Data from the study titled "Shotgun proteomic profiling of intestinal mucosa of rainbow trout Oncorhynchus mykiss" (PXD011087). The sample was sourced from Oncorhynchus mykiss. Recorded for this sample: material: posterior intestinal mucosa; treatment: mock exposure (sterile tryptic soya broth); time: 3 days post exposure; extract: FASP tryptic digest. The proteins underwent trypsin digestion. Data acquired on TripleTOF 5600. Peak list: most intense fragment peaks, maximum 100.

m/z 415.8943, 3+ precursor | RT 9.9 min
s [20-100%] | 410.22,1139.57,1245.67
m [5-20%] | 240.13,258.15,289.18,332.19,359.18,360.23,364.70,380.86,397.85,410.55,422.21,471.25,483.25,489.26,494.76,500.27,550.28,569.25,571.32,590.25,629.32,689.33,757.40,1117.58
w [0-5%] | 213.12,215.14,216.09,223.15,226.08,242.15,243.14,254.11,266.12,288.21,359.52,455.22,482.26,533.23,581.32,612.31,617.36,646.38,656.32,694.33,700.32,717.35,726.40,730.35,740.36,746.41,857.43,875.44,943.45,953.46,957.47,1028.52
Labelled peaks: y4+ = 360.23; y5+ = 489.26; y6+ = 617.36; y7+ = 746.41; y8+ = 875.44; y9++ = 494.76; y10+ = 1117.58; b2+ = 258.15; b4+ = 500.27; b5+ = 629.32; b6+ = 757.40; b8+ = 957.47; b9+ = 1028.52; b10++ = 550.28; y5-H2O+ = 471.25; y7-H2O++ = 364.70; y8-H2O+ = 857.43; b2-H2O+ = 240.13; b4-H2O+ = 482.26; b4-NH3+ = 483.25; prec-NH3+++ = 410.22; prec+ = 1245.67
Leading candidate: KELEEKEAAAK - almost certain
Modified residues: none; Molecular formula: C53H92N14O20; Precursor mass error: -0.1 ppm; Bond coverage: 10 of 10; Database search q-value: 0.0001; Protein match: Caldesmon 1b (GSONMT00008541001, A0A060YIA7); Protein's organism: Oncorhynchus mykiss